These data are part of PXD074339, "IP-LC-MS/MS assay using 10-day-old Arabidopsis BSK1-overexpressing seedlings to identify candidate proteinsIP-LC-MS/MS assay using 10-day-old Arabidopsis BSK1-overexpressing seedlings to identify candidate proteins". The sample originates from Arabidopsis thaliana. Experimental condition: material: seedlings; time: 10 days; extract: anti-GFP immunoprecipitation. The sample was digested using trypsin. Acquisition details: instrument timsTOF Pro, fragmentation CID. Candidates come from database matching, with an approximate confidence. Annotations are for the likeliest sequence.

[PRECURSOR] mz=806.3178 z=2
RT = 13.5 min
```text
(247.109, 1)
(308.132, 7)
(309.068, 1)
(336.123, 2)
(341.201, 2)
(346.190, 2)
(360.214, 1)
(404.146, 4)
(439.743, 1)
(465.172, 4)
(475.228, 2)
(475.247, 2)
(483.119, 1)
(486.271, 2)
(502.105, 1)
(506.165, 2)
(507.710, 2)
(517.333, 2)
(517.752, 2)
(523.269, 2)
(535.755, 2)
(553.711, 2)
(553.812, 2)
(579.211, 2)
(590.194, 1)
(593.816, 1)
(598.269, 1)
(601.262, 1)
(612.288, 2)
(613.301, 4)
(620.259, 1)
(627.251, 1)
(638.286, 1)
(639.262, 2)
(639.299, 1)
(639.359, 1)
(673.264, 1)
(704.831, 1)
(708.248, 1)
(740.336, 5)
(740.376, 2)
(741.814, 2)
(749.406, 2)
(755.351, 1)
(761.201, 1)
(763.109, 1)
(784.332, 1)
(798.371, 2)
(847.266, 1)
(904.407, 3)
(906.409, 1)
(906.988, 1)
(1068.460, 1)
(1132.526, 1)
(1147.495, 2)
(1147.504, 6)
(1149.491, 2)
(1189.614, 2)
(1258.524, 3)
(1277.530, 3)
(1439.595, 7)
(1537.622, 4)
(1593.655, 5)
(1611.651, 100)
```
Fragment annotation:
- y4, 346.19
- y5 +E, 475.23
- y6 +H, 612.29
- y8 +YE, 904.41
- y11 +GGE, 1147.50
- y13 +YE, 1439.60
- b2 +[Carbamidomethyl]-DY, 336.12
- b3 +E, 465.17
- b5 +GG, 579.21
- b6 +E, 708.25
- y12-H2O, 1258.52
- a2, 308.13
- p, 1611.65
Best candidate: [Carbamidomethyl]-DYEGGEYEHEGGGR
Match probability: 0.25
Alternatives: D[Carbamidomethyl]YEGGEYEHEGGGR (0.15)